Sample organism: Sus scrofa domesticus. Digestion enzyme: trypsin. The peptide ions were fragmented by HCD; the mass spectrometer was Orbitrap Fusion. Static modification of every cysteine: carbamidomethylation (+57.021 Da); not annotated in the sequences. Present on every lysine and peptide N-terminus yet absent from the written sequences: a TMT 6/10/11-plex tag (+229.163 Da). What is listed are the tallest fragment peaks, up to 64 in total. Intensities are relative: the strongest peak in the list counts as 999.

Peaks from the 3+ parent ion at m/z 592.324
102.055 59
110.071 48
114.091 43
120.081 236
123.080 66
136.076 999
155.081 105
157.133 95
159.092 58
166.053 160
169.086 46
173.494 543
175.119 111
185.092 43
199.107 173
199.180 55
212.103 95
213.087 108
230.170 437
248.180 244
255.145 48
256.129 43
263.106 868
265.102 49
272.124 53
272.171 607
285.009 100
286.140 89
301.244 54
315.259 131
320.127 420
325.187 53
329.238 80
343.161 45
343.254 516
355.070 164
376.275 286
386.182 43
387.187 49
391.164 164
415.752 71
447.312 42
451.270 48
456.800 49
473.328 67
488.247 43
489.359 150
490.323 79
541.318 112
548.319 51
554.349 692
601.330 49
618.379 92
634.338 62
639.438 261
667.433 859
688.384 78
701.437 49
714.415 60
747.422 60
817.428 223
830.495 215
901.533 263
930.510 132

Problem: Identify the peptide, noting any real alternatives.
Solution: IPNIYAIGDVVAGPM(+15.99)
Estimated confidence: high

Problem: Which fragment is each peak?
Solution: 136.076 -> imm(Y); 263.106 -> y2; 667.433 -> b4; 554.349 -> b3; 343.254 -> b1; 230.170 -> intact tag; 320.127 -> y3; 901.533 -> b6; 639.438 -> a4; 830.495 -> b5; 199.107 -> y2-CH4SO; 391.164 -> y4; 166.053 -> y1; 315.259 -> a1; 155.081 -> int(GP); 212.103 -> int(PN); 286.140 -> int(IGD); 102.055 -> y1-CH4SO; 325.187 -> int(PNI); 272.124 -> int(GDV); 488.247 -> int(PNIY); 256.129 -> y3-CH4SO

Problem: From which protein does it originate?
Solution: Dihydrolipoyl dehydrogenase, mitochondrial (DLD, P09623), residues 347 to 361; number of other genes with the same peptide: 5.

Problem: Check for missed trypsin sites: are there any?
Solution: Missed sites: 0.